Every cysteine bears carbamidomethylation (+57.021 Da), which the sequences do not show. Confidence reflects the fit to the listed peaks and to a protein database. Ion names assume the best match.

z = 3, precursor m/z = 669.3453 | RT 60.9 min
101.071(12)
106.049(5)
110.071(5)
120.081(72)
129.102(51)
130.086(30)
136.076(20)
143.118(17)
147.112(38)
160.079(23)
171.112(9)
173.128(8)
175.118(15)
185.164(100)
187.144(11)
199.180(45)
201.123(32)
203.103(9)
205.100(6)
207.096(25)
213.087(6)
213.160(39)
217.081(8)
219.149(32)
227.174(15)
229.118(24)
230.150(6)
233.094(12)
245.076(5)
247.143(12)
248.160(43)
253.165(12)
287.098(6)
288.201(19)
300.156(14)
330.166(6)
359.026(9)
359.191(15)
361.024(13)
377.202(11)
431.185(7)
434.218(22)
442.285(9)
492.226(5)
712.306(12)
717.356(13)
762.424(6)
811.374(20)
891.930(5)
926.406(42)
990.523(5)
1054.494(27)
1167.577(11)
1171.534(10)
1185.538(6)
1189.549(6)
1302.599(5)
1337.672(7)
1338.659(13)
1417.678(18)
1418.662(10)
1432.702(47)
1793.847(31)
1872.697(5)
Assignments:
147.112	y1 +K
248.160	y2 +T
377.202	y3 +E
492.226	y4 +D
1432.702	y12
1793.847	y15 +FVD
213.160	b2 +IV
129.102	y1-H2O
130.086	y1-NH3
230.150	y2-H2O
359.191	y3-H2O
1302.599	y11-NH3
185.164	a2
120.081	F immonium
Putative IDs:
1) IVFVDIRPDTMNIDETK (good)
PTMs: none
Formula: C88H144N22O29S
Theoretical neutral mass: 2005.0190 Da
Precursor mass error: -2.5 ppm
Explained intensity: 42%
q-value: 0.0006
Residues the ladder does not order: I1-V2, F3-D5, I6-I13

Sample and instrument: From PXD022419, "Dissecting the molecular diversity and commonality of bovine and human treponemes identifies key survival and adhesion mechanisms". Conditions of this sample: material: cell pellet. Digestion enzyme: trypsin. The data come from Q Exactive.